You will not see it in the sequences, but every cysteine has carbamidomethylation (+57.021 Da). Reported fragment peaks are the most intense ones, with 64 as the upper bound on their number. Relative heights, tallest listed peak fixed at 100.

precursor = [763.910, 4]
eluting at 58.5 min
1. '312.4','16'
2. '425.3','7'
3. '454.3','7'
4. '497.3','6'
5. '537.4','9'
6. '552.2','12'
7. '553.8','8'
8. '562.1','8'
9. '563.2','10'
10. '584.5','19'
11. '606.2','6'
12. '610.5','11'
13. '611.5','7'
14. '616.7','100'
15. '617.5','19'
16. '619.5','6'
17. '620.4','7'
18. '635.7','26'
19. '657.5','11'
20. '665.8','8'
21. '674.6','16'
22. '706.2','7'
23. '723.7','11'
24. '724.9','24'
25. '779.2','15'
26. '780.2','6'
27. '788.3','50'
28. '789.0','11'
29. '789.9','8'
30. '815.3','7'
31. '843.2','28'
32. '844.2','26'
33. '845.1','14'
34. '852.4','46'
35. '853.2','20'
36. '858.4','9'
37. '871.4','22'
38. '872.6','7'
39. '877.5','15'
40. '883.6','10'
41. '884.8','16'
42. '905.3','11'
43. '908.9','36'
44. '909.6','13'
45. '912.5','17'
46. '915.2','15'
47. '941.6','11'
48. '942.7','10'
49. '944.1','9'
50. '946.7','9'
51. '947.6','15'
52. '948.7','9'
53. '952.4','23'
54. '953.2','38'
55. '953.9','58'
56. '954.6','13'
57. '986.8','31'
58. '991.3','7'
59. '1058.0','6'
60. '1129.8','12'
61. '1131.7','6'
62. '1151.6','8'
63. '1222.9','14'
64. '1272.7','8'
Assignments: y5 (584.5), y8 +PQH (946.7), y10 2+ +ER (616.7), y13 2+ +EVD (788.3), y14 2+ +Q (852.4), y15 2+ +L (908.9), y15 3+ (606.2), y16 2+ +S (952.4), y21 3+ (815.3), y25 3+ (953.2), b4 (425.3), b8 (883.6), b12 2+ (619.5), a5 (454.3), a9 (912.5), b6 or b12-H2O 2+ (610.5)
Proposed sequence: PVDLGKWSGPLSLQEVDERPQHPLQVK
How sure: very high, 99%
Alternatives: none found
Modified residues: none | Theoretical neutral mass: 3051.6142 Da | Intensity explained: 37% | Species: Sus scrofa | Precursor neutral mass: 3051.611 Da

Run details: The sample was sourced from Sus scrofa domesticus. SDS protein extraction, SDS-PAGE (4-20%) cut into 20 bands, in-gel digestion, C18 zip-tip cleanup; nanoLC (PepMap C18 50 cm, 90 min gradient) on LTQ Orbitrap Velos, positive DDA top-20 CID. Sample conditions: strain: Pietrain; material: epididymal spermatozoa; health: mature fertile; fraction: gel band 14; extract: SDS extraction, SDS-PAGE in-gel tryptic digest. Enzymatic digestion was performed using trypsin. Fragmentation: CID; instrument: LTQ Orbitrap Velos. Fragment masses are of low resolution, good to about 0.5 m/z.